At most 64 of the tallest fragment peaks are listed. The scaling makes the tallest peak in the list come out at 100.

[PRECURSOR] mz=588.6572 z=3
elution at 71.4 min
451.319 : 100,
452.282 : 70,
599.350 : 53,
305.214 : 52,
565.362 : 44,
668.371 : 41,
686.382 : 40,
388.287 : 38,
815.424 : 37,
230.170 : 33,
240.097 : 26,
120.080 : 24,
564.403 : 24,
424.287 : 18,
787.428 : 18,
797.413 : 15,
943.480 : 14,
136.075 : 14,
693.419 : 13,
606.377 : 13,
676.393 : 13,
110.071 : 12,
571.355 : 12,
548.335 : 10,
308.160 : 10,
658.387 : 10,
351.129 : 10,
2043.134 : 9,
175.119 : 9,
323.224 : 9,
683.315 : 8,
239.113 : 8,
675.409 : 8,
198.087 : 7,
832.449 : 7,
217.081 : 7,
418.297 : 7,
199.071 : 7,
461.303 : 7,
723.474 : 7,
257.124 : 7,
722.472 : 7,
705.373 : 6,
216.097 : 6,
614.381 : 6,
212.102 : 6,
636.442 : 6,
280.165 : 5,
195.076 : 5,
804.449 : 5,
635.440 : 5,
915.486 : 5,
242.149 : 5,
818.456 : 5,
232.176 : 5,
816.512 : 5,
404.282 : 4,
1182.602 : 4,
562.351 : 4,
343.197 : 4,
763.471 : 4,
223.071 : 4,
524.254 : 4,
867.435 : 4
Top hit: (tmtpro)-FFSEQQQNK(tmtpro)
ID confidence: secure
Molecular formula: C67[13C]14H124N16[15N]4O23 | Calculated mass: 1762.9499 Da | Mass error: -0.1 ppm | Bond coverage: 8 of 8 | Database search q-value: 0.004 | Protein match: Protein PRRC2C (Prrc2c, Q3TLH4) | Neutral mass: 1762.950 Da | Order not fixed by the main ion series: none
Fragment annotation:
ion	m/z
immonium F	120.080
internal SE-H2O	199.071
internal SE	217.081
internal QQ	257.124
whole tag	305.214
a1	424.287
y1	451.319
b1	452.282
y2-NH3	548.335
y2	565.362
a2	571.355
b2	599.350
a3	658.387
b3-H2O	668.371
y3-H2O	675.409
y3-NH3	676.393
b3	686.382
y3	693.419
a4	787.428
b4-H2O	797.413
y4-NH3	804.449
b4	815.424
a5	915.486
b5	943.480

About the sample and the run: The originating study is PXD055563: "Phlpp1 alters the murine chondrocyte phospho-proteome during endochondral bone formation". The sample derives from Mus musculus. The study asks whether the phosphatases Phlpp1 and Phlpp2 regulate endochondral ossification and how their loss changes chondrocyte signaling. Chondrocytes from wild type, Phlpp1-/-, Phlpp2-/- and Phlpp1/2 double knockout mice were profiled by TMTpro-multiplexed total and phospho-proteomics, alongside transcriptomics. Proteolysis: trypsin. Spectra from Orbitrap Fusion Lumos.